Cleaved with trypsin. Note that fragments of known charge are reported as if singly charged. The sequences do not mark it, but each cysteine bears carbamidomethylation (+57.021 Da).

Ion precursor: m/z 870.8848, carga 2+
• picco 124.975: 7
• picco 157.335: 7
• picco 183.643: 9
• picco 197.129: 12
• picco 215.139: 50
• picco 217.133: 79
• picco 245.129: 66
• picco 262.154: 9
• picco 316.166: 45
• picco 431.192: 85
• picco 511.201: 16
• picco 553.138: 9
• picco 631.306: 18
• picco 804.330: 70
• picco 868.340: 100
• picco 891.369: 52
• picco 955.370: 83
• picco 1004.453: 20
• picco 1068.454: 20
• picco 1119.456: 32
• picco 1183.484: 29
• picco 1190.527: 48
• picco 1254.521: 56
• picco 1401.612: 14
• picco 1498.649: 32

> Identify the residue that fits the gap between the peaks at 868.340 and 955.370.
Measured gap 87.030 versus residue mass 87.032: a match to serine (S).

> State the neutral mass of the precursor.
1739.755 Da, obtained as 2 × (m/z − 1.00728).

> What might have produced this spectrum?
EIPFADLSPMECGM[Oxidation]K
Assignment confidence: confident, 98%

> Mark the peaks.
215.14 a2 | 217.13 int. PF-CO | 245.13 int. PF | 316.17 int. PFA | 431.19 int. PFAD | 511.20 y4 | 631.31 int. PFADLS | 868.34 y7 | 891.37 y8-CH4SO | 955.37 y8 | 1004.45 y9-CH4SO | 1068.45 y9 | 1183.48 y10 | 1190.53 y11-CH4SO | 1254.52 y11 | 1498.65 y13

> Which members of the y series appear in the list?
y4, y7, y8, y9, y10, y11 and y13.

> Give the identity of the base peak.
Peak m/z 868.340 -> y7: the last 7 residues (PMECGMK), charge 1+.

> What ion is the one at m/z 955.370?
You are looking at y8 at m/z 955.370, which corresponds to the last 8 residues (SPMECGMK), charge 1+.